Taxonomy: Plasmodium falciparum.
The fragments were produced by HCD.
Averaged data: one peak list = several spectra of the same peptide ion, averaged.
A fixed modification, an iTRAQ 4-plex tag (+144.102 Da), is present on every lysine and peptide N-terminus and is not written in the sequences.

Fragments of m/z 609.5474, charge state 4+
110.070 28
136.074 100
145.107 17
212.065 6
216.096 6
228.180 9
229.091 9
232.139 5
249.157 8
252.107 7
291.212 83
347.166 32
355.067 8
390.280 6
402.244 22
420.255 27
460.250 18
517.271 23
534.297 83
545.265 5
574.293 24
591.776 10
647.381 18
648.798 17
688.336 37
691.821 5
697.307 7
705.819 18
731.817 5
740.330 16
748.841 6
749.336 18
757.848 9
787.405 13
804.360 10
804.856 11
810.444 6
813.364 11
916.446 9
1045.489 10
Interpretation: SDLNNVEEHNNSQYINEK, 0.99
Molecular formula: C96[13C]6H159N29[15N]2O38 | Monoisotopic mass: 2434.1604 Da | Matched intensity: 91% | Bonds covered: 17 of 17 | Residues whose order the peaks leave open: none
Ion assignments: 110.070 (imm. H) | 136.074 (imm. Y) | 145.107 (whole tag) | 216.096 (SQ internal) | 229.091 (NN internal) | 232.139 (b1) | 252.107 (HN internal) | 291.212 (y1) | 347.166 (b2) | 402.244 (y2-H2O) | 420.255 (y2) | 460.250 (b3) | 517.271 (y3-NH3) | 534.297 (y3) | 574.293 (b4) | 591.776 (b9^2) | 647.381 (y4) | 648.798 (b10^2) | 688.336 (b5) | 697.307 (b11-NH3^2) | 705.819 (b11^2) | 740.330 (b12-H2O^2) | 749.336 (b12^2) | 787.405 (b6) | 804.360 (b13-H2O^2) | 804.856 (b13-NH3^2) | 810.444 (y5) | 813.364 (b13^2) | 916.446 (b7) | 1045.489 (b8)